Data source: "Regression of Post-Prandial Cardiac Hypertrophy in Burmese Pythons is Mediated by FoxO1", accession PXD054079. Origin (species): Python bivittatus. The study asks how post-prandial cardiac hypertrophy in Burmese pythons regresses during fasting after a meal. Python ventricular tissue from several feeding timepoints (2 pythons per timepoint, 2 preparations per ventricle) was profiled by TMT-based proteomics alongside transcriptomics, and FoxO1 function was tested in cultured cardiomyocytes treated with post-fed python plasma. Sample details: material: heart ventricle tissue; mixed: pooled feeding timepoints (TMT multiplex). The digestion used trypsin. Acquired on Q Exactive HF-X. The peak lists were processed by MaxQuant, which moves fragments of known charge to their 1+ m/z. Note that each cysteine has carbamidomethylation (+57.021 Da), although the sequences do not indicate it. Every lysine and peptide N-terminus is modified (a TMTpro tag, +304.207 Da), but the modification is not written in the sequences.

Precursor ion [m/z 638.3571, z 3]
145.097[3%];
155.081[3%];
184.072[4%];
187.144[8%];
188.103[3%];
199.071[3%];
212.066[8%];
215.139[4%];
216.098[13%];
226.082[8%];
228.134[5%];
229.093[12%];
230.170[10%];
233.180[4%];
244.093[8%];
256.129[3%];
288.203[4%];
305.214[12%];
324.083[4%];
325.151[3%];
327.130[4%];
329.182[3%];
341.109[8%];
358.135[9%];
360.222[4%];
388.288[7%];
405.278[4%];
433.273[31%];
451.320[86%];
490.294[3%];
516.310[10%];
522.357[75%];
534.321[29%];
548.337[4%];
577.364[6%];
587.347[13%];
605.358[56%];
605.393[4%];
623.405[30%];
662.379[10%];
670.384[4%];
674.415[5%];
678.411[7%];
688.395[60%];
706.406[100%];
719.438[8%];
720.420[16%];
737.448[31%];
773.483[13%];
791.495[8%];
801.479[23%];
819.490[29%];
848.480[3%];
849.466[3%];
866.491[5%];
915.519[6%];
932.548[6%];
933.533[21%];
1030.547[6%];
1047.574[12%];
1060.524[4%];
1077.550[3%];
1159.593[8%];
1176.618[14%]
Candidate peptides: {"QTATINNENTAK": "near certain, 99%"}
Molecular formula: C68[13C]14H139N19[15N]4O28
Calculated monoisotopic mass: 1912.0511 Da
Precursor error: -0.9 ppm
Share of listed intensity explained: 87%
Cleavages seen: 11 of 11
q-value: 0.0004
Species: Python bivittatus
Neutral mass: 1912.049 Da
Interpreted peaks: 187.14 (int. TI-CO), 188.10 (int. NT-CO), 215.14 (int. TI), 216.10 (int. NT), 226.08 (int. NE-H2O), 228.13 (int. IN), 229.09 (int. NN), 244.09 (int. NE), 305.21 (tag ion), 329.18 (int. TIN), 358.14 (int. NNE), 360.22 (y(4)-H2O++), 405.28 (a(1)), 433.27 (b(1)), 451.32 (y(1)), 516.31 (b(2)-H2O), 522.36 (y(2)), 534.32 (b(2)), 577.36 (a(3)), 587.35 (b(3)-H2O), 605.36 (b(3)), 605.39 (y(3)-H2O), 623.41 (y(3)), 678.41 (a(4)), 688.40 (b(4)-H2O), 706.41 (b(4)), 719.44 (y(4)-H2O), 720.42 (y(4)-NH3), 737.45 (y(4)), 791.50 (a(5)), 801.48 (b(5)-H2O), 819.49 (b(5)), 848.48 (y(5)-H2O), 849.47 (y(5)-NH3), 866.49 (y(5)), 915.52 (b(6)-H2O), 933.53 (b(6)), 1030.55 (b(7)-NH3), 1047.57 (b(7)), 1077.55 (y(7)-NH3), 1159.59 (b(8)-NH3), 1176.62 (b(8))